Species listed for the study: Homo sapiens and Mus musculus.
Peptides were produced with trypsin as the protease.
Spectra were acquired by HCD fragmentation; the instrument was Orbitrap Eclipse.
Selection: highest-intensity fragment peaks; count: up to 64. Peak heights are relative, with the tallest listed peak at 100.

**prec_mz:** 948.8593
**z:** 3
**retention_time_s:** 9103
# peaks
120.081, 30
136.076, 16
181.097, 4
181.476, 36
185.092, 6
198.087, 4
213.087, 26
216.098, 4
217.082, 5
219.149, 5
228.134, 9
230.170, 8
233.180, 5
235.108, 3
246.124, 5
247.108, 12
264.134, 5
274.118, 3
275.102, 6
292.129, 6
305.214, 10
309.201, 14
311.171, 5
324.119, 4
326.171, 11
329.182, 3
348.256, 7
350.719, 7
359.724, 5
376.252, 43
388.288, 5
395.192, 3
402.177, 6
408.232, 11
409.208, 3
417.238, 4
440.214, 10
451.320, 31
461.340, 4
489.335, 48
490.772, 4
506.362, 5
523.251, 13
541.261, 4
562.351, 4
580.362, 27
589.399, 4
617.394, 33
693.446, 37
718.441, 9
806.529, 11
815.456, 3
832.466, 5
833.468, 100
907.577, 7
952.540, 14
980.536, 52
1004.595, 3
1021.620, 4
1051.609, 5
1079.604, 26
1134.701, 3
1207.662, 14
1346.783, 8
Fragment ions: {"y(1)+ +K[+304.2071]": 451.320, "y(2)+ +E": 580.362, "y(3)+ +L": 693.446, "y(4)+ +I": 806.529, "y(5)+ +T": 907.577, "y(6)+ +N": 1021.620, "y(7)+ +L": 1134.701, "y(9)+ +PD": 1346.783, "b(1)+ +[+304.2071]-A": 376.252, "b(2)+ +I": 489.335, "b(3)+ +Q": 617.394, "b(4)+ +T": 718.441, "b(5)+ +D": 833.468, "b(6)+ +F": 980.536, "b(7)+ +V": 1079.604, "b(8)+ +Q": 1207.662, "y(2)-H2O+": 562.351, "y(6)-NH3+": 1004.595, "b(5)-H2O+": 815.456, "a(1)+": 348.256, "a(2)+": 461.340, "a(3)+": 589.399, "a(6)+": 952.540, "a(7)+": 1051.609, "int. PD-CO": 185.092, "int. NT-H2O": 198.087, "int. PD": 213.087, "int. NT": 216.098, "int. TD": 217.082, "int. VQ": 228.134, "int. QY-CO": 264.134, "int. QY": 292.129, "int. LNT-H2O": 311.171, "int. PDL": 326.171, "int. LNT": 329.182, "int. PDLN": 440.214, "int. PDLNT": 541.261, "immonium F": 120.081, "immonium Y": 136.076, "intact tag": 305.214}
Candidate: [+304.2071]-AIQTDFVQYQPDLNTILEK[+304.2071] [0.99]
Calculated monoisotopic mass: 2843.5566 Da; Matched intensity: 79%; Backbone bonds with an ion: 16 of 18; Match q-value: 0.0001; Protein: Syntaphilin (Snph, Q80U23); Residues: 313-331; Organism: Mus musculus; Precursor neutral mass: 2843.556 Da